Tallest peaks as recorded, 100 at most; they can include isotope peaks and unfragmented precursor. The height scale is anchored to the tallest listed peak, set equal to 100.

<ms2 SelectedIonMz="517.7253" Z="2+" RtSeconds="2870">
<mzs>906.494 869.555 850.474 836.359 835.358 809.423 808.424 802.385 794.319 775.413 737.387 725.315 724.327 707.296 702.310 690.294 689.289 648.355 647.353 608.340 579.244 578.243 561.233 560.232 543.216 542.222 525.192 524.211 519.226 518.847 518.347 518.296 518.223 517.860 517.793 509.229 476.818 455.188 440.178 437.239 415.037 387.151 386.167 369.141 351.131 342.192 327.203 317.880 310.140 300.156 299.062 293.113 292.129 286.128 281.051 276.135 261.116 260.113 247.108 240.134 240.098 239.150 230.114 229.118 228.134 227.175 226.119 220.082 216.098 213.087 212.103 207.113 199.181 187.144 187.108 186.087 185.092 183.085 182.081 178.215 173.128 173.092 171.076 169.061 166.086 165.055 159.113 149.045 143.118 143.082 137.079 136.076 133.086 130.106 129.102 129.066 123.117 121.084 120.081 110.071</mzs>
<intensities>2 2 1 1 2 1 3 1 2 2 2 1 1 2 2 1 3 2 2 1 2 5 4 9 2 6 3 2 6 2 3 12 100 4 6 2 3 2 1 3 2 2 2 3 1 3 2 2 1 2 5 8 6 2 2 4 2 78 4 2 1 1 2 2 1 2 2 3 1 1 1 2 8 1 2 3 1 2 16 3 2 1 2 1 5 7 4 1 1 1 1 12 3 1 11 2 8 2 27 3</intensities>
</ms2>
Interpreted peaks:
y1+: 182.081
y2+: 310.140
b2+: 230.114
b6+: 578.243
b7+: 725.315
y2-H2O+: 292.129
y2-NH3+: 293.113
y3-NH3+: 440.178
b2-H2O+: 212.103
b2-NH3+: 213.087
b4-H2O+: 386.167
b4-NH3+: 387.151
b6-H2O+: 560.232
b7-H2O+: 707.296
b8-H2O+: 835.358
imm. F: 120.081
imm. Y: 136.076
imm. F M+1: 121.084
imm. Y M+1: 137.079
y1+ M+1: 183.085
b6-H2O+ M+1: 561.233
b6+ M+1: 579.244
b8-H2O+ M+1: 836.359
Shortlist:
  QTSSSSFQY (0.99)
Modifications: none
Molecular formula: C44H63N11O18
Monoisotopic mass: 1033.4353 Da
Error: +0.8 ppm
Cleavages seen: 4 of 8
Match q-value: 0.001
Taxon: Homo sapiens
Measured neutral mass: 1033.436 Da
Residues whose order the peaks leave open: Q1-T2

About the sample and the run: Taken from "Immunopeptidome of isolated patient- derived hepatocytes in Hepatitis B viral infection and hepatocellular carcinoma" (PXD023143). The sample analysed here came from Homo sapiens. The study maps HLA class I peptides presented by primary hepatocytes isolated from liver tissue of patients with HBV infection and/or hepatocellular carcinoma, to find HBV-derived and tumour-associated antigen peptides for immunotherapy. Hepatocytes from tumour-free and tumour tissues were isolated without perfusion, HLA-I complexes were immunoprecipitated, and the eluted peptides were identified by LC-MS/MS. Experimental condition: extract: HLA-I bound peptides (immunoprecipitation). The peptides went into the measurement without being digested by a protease. Data were collected with HCD fragmentation on Orbitrap Fusion Lumos.